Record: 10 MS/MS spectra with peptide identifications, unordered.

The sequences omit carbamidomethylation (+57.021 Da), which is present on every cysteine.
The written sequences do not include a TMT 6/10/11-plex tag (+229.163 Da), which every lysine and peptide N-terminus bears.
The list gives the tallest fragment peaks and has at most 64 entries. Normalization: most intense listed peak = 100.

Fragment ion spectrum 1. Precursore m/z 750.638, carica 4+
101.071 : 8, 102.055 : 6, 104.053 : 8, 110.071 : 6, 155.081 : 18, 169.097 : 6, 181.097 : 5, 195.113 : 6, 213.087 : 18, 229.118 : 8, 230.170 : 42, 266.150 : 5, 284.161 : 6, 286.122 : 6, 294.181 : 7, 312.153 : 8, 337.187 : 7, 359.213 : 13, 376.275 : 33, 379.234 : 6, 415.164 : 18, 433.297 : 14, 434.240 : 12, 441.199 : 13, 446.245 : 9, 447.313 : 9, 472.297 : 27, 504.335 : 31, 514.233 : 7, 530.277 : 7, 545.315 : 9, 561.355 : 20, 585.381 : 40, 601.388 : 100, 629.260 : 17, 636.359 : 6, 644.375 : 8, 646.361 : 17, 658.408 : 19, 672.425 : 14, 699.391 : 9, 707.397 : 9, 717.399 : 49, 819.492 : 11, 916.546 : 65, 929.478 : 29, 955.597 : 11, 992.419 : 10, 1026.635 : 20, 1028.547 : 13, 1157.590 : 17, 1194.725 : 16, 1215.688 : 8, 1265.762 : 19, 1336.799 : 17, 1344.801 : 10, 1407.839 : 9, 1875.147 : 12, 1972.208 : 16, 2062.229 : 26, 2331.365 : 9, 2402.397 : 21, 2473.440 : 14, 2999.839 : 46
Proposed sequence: TDVTAPDVEVSQPGMEVDVEAPGAK [firm, 99%]
Fragment assignments:
101.071 imm. Q
102.055 imm. E
104.053 imm. M
230.170 whole tag
286.122 internal PGM
376.275 y1
415.164 internal PGME
441.199 internal PDVE
446.245 b2
447.313 y2
504.335 y3
514.233 internal PGMEV
545.315 b3
601.388 y4
629.260 internal PGMEVD
646.361 b4
672.425 y5
699.391 b5-H2O
717.399 b5
929.478 b7
1028.547 b8
1157.590 b9

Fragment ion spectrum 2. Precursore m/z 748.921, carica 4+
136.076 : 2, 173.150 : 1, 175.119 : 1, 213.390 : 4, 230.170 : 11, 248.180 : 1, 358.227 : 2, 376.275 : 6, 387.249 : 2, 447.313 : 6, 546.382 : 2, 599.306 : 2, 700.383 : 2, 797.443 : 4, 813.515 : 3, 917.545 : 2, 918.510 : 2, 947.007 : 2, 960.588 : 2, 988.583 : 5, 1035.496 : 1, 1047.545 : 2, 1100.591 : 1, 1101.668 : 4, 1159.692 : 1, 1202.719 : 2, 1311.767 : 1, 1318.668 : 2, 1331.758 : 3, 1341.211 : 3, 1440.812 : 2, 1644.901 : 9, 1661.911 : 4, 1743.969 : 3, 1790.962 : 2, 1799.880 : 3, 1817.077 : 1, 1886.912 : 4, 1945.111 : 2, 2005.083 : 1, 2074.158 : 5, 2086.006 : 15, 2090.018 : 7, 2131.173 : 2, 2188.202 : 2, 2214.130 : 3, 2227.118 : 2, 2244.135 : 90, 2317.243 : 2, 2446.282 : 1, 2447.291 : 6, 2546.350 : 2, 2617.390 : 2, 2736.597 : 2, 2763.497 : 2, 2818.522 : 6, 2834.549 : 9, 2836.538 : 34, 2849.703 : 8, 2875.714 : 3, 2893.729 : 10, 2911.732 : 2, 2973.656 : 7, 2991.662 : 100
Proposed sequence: GKEGSALTEGAKEEGGEEVAK [good, 90%]
Fragment assignments:
230.170 whole tag
376.275 y1
387.249 b3++
447.313 y2
546.382 y3
917.545 b5
918.510 y7
960.588 a6
988.583 b6
1047.545 y8
1101.668 b7
1202.719 b8
1331.758 b9
1661.911 y12
1790.962 y13
1817.077 b12
2005.083 y15
2447.291 b18
2546.350 b19
2617.390 b20

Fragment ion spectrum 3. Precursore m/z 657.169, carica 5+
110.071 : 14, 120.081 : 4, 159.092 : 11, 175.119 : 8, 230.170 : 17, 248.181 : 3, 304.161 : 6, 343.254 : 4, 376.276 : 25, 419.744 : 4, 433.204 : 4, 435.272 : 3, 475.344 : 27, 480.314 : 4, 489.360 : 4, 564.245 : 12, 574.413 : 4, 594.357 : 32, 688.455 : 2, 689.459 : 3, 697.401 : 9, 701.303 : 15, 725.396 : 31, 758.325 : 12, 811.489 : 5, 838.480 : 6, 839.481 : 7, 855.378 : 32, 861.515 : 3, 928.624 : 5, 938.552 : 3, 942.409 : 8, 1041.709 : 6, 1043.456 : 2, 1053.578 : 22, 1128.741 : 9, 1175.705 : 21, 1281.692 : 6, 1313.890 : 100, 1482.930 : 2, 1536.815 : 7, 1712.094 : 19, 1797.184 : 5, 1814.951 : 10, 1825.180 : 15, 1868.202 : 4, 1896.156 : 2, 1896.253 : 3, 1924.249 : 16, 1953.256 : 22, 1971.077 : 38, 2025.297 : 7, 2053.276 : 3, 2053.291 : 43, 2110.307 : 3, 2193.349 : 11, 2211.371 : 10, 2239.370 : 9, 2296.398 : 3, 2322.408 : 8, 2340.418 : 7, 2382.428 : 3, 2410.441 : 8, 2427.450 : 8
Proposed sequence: IIDKISPEKLVEWTSPGHMEER [firm, 99%]
Fragment assignments:
110.071 imm. H
159.092 imm. W
175.119 y1
230.170 whole tag
304.161 y2
343.254 b1
433.204 y3
564.245 y4
701.303 y5
758.325 y6
855.378 y7
928.624 b4
942.409 y8
1041.709 b5
1043.456 y9
1128.741 b6
1712.094 b9
1797.184 a10
1825.180 b10
1896.253 a11
1924.249 b11
2025.297 a12
2053.291 b12
2211.371 a13
2239.370 b13
2322.408 b14-H2O
2340.418 b14
2410.441 b15-NH3
2427.450 b15

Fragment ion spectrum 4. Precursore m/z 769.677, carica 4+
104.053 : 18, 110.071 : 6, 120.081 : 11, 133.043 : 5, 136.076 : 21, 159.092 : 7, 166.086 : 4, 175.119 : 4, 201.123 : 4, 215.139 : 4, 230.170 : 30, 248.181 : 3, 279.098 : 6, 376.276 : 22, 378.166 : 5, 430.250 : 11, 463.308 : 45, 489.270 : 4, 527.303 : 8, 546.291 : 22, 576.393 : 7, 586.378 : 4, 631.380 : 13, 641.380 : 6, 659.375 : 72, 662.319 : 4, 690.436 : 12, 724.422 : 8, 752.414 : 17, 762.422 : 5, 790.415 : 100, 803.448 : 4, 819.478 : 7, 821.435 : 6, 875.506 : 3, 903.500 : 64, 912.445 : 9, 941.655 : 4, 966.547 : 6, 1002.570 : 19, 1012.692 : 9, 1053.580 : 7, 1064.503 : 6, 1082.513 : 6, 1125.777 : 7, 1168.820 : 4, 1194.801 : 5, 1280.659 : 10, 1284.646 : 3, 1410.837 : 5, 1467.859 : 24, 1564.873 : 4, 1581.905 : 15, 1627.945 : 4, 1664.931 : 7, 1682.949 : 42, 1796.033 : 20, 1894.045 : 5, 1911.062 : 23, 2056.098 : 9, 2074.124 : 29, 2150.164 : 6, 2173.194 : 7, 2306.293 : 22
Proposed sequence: GAMGIMLVYDITNGKSFENISK [firm, 99%]
Fragment assignments:
104.053 imm. M
120.081 imm. F
136.076 imm. Y
201.123 internal IS
215.139 internal IT
230.170 whole tag
279.098 internal YD
376.276 y1
378.166 internal VYD
463.308 y2
489.270 b3
546.291 b4
576.393 y3
631.380 a5
659.375 b5
690.436 y4
762.422 a6
790.415 b6
819.478 y5
875.506 a7
903.500 b7
966.547 y6
1002.570 b8
1053.580 y7
1280.659 b10
1410.837 y8
1467.859 y9
1564.873 y10-NH3
1581.905 y10
1664.931 y11-H2O
1682.949 y11
1796.033 y12
1894.045 y13-NH3
1911.062 y13
2056.098 y14-H2O
2074.124 y14
2173.194 y15

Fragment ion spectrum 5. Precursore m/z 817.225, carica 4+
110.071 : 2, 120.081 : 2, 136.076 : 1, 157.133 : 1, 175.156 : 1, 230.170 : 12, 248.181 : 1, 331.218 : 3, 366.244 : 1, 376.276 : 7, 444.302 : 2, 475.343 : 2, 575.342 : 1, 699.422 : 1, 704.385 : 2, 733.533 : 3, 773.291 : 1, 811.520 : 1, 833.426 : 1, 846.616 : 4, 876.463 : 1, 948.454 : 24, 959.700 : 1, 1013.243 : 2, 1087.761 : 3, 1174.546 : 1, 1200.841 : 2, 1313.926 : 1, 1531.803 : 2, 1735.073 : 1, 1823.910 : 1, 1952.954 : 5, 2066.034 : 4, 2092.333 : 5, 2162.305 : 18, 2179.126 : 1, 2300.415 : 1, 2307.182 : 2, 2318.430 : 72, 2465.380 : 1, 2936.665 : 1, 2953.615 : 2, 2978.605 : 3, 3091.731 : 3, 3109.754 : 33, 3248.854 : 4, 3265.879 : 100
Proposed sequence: TLMEEDPEKYEELLQLIKK [firm, 99%]
Fragment assignments:
136.076 imm. Y
230.170 whole tag
331.218 b1
376.276 y1
444.302 b2
575.342 b3
704.385 b4
733.533 y2
833.426 b5
846.616 y3
876.463 internal PEKYE
948.454 b6
959.700 y4
1087.761 y5
1174.546 b8
1200.841 y6
1313.926 y7
1531.803 b9
1735.073 y10
1823.910 b11
1952.954 b12
2066.034 b13
2092.333 y11
2179.126 b14
2300.415 y13-H2O
2307.182 b15
2318.430 y13
3265.879 prec

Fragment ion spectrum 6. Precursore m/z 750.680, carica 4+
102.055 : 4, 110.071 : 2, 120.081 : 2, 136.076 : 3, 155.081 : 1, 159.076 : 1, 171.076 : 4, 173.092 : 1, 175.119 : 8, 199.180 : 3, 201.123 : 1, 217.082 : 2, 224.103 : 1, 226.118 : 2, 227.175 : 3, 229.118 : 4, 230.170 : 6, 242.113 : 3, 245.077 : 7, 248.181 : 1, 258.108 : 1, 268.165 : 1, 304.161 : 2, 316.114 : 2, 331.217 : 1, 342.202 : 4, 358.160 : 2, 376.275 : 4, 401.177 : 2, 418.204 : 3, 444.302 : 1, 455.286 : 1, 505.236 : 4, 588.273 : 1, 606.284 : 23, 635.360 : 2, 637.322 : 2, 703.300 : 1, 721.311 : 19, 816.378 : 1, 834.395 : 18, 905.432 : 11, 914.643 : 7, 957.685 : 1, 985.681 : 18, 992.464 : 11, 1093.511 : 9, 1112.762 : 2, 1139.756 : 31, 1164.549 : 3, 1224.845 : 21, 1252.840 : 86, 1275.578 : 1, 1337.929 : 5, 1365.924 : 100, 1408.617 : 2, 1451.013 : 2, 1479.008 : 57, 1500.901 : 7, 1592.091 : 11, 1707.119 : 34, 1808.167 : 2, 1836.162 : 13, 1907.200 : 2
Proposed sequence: TILKAPGIILLDEATSALDTSNER [firm, 99%]
Fragment assignments:
102.055 imm. E
155.081 internal PG
159.076 internal SA
173.092 internal AT
175.119 y1
199.180 internal IL-CO
201.123 internal LD-CO
217.082 internal DT
226.118 internal APG
227.175 internal IL
229.118 internal LD
230.170 whole tag
245.077 internal DE
268.165 internal PGI
304.161 y2
316.114 internal DEA
331.217 b1
342.202 internal LLD
358.160 internal LDE
401.177 y3-NH3
418.204 y3
444.302 b2
455.286 internal ILLD
505.236 y4
588.273 y5-H2O
606.284 y5
703.300 y6-H2O
721.311 y6
816.378 y7-H2O
834.395 y7
905.432 y8
914.643 b4
957.685 a5
985.681 b5
992.464 y9
1093.511 y10
1139.756 b7
1164.549 y11
1224.845 a8
1252.840 b8
1275.578 y12-H2O
1337.929 a9
1365.924 b9
1408.617 y13
1451.013 a10
1479.008 b10
1592.091 b11
1707.119 b12
1808.167 a13
1836.162 b13
1907.200 b14

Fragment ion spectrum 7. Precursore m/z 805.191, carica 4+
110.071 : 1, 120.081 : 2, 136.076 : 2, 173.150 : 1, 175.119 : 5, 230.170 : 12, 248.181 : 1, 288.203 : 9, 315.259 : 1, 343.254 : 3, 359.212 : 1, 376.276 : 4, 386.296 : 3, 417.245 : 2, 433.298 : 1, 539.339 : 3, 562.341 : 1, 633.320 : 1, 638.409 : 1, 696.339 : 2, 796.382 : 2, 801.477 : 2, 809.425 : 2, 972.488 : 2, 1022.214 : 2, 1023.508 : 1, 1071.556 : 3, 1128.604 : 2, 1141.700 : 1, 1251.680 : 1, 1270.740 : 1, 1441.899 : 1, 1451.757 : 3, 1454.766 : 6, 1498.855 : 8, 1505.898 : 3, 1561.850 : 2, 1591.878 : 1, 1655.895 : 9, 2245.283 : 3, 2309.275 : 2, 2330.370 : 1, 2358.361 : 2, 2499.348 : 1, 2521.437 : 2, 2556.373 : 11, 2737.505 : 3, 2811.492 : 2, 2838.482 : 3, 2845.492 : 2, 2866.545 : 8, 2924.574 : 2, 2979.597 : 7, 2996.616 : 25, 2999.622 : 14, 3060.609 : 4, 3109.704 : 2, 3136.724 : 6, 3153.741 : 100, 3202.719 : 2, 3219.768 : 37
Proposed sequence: LQTM[Oxidation]KEELDFQKNIYSEELR [good, 90%]
Fragment assignments:
120.081 imm. F
136.076 imm. Y
175.119 y1
230.170 whole tag
288.203 y2
315.259 a1
343.254 b1
417.245 y3
633.320 y5
796.382 y6
1023.508 y8
1071.556 y15++
1141.700 b6-CH4SO
1270.740 b7-CH4SO
1498.855 b9-CH4SO
1655.895 y11
2245.283 b13-CH4SO
2309.275 b13
2358.361 b14-CH4SO
2499.348 y16
2521.437 b15-CH4SO
2737.505 b17-CH4SO
2811.492 y19-CH4SO
2866.545 b18-CH4SO

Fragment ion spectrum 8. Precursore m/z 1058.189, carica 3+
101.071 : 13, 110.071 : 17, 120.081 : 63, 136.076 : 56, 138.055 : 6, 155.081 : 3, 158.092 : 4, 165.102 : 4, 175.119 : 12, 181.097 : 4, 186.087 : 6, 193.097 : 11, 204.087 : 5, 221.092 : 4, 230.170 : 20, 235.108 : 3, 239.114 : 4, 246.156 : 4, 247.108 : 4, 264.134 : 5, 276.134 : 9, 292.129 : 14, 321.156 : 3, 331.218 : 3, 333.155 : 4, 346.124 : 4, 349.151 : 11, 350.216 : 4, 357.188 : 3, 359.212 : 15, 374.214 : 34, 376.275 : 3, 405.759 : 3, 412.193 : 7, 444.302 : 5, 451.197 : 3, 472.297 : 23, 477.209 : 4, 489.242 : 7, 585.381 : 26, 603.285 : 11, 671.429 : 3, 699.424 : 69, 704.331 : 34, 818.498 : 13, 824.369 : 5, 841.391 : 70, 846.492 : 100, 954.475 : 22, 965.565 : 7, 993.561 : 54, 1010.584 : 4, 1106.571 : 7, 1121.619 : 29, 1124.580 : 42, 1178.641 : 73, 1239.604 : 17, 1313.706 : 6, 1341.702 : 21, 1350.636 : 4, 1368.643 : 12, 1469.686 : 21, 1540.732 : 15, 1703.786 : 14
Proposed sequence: EILNFFQGYQYATEDGLIHTNDQAR [firm, 99%]
Fragment assignments:
101.071 imm. Q
110.071 imm. H
120.081 imm. F
136.076 imm. Y
158.092 y1-NH3
175.119 y1
186.087 internal QG
193.097 internal GY-CO
221.092 internal GY
230.170 whole tag
235.108 internal YA
239.114 internal HT
246.156 y2
264.134 internal YQ-CO
276.134 internal FQ
292.129 internal YQ
331.218 a1
333.155 internal FQG
346.124 internal TED
349.151 internal QGY
357.188 y3-NH3
359.212 b1
374.214 y3
412.193 y7-H2O++
444.302 a2
472.297 b2
477.209 internal QGYQ
489.242 y4
585.381 b3
603.285 y5
671.429 a4
699.424 b4
704.331 y6
818.498 a5
824.369 y7-NH3
841.391 y7
846.492 b5
954.475 y8
965.565 a6
993.561 b6
1106.571 y10-H2O
1121.619 b7
1124.580 y10
1178.641 b8
1239.604 y11
1313.706 a9
1341.702 b9
1350.636 y12-H2O
1368.643 y12
1469.686 y13
1540.732 y14
1703.786 y15

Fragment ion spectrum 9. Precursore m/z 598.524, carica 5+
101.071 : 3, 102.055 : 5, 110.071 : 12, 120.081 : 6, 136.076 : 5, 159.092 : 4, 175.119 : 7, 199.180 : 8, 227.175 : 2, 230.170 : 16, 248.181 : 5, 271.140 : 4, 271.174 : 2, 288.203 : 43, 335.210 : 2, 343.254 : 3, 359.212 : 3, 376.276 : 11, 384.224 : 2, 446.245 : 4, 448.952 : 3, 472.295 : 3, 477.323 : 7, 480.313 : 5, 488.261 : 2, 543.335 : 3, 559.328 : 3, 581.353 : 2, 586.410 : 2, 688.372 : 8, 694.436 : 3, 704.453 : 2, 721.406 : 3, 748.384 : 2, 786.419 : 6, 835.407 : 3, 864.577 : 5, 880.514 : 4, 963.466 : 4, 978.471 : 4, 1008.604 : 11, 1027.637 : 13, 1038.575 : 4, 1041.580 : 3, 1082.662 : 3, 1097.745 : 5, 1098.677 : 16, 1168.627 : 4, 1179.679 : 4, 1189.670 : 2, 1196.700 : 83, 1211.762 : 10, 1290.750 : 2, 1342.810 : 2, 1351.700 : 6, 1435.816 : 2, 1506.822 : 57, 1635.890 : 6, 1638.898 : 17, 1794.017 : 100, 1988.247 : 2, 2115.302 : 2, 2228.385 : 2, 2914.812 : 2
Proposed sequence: TDLEM[Oxidation]QIESLNEELAYMKK [good, 90%]
Fragment assignments:
101.071 imm. Q
102.055 imm. E
136.076 imm. Y
230.170 whole tag
376.276 y1
446.245 b2
559.328 b3
688.372 b4
835.407 b5
864.577 y3
963.466 b6
1027.637 y4
1098.677 y5
1211.762 y6

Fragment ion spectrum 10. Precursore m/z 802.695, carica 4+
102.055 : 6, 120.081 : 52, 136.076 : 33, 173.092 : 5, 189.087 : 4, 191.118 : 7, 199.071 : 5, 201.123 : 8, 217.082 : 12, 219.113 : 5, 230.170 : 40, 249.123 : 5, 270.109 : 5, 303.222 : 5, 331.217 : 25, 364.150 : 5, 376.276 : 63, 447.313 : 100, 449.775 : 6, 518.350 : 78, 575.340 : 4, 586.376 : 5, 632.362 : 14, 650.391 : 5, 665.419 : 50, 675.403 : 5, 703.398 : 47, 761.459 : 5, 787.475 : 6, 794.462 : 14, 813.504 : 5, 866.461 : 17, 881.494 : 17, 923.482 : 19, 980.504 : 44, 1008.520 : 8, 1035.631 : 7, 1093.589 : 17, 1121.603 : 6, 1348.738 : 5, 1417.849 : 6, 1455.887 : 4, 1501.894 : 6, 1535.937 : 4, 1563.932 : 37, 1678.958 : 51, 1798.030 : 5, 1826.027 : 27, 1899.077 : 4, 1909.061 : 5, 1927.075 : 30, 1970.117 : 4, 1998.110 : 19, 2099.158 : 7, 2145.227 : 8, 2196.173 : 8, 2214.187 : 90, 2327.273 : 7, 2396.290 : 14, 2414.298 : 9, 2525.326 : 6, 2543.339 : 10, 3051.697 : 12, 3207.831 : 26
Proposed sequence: TPFGAYGGLLKDFTATDLSEFAAK [firm, 99%]
Fragment assignments:
102.055 imm. E
120.081 imm. F
136.076 imm. Y
173.092 internal TA
189.087 internal TD-CO
191.118 internal FA-CO
199.071 internal TD-H2O
201.123 internal LS
217.082 internal TD
219.113 internal FA
230.170 whole tag
249.123 internal FT
303.222 a1
331.217 b1
364.150 internal DFT
376.276 y1
447.313 y2
518.350 y3
575.340 b3
586.376 internal LKD
632.362 b4
665.419 y4
675.403 a5
703.398 b5
794.462 y5
866.461 b6
881.494 y6
923.482 b7
980.504 b8
1093.589 b9
1535.937 a11
1563.932 b11
1678.958 b12
1798.030 a13
1826.027 b13
1899.077 a14
1909.061 b14-H2O
1927.075 b14
1970.117 a15
1998.110 b15
2099.158 b16
2196.173 b17-H2O
2214.187 b17
2327.273 b18
2396.290 b19-H2O
2414.298 b19
2525.326 b20-H2O
2543.339 b20

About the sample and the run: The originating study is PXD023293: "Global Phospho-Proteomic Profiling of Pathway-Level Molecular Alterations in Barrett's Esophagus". This one is from Homo sapiens. Proteolysis: trypsin. The spectra were recorded on Q Exactive HF-X. Processing: isotope clusters collapsed and converted to charge 1; other peaks left as measured.